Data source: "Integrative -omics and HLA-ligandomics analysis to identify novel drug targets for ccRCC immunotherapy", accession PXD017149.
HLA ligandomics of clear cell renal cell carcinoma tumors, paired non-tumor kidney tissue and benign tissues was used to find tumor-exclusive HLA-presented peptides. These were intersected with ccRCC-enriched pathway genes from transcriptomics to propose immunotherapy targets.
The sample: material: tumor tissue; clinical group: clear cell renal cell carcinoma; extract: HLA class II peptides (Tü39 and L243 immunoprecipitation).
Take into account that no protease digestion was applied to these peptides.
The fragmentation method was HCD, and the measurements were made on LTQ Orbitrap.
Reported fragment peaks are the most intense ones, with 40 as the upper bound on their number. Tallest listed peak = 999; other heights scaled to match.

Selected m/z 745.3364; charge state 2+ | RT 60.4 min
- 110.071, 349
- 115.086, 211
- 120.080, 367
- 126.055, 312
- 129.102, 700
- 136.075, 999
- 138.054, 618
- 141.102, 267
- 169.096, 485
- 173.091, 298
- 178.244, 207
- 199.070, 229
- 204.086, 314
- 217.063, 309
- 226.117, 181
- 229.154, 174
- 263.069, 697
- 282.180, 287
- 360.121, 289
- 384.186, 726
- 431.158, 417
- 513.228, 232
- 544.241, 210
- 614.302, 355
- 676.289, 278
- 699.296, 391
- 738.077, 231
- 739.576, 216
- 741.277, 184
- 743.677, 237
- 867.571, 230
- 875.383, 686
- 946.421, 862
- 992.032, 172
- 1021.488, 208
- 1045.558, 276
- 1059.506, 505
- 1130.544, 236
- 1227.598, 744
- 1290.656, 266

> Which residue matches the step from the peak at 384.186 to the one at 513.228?
A difference of 129.042 is observed; it matches glutamate (E), residue mass 129.043.

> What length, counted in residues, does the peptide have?
The peptide is 13 residues long.

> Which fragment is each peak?
136.075: imm. Y; 946.421: y8; 1227.598: y11; 384.186: y3; 263.069: b2; 875.383: y7; 1059.506: y9; 169.096: PA internal; 431.158: b4; 614.302: y11²⁺; 110.071: imm. H; 360.121: b3; 282.180: PAL internal; 676.289: y5; 141.102: PA-CO internal; 1130.544: y10; 513.228: y4; 199.070: b2-CH4SO; 544.241: b5

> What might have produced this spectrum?
M(ox)DPALAAQYEHDL (0.99)

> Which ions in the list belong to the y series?
y3, y4, y5, y7, y8, y9, y10 and y11.

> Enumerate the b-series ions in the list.
b2, b3, b4 and b5.

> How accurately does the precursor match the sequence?
Theoretical m/z = 745.3350, thus error = +1.8 ppm.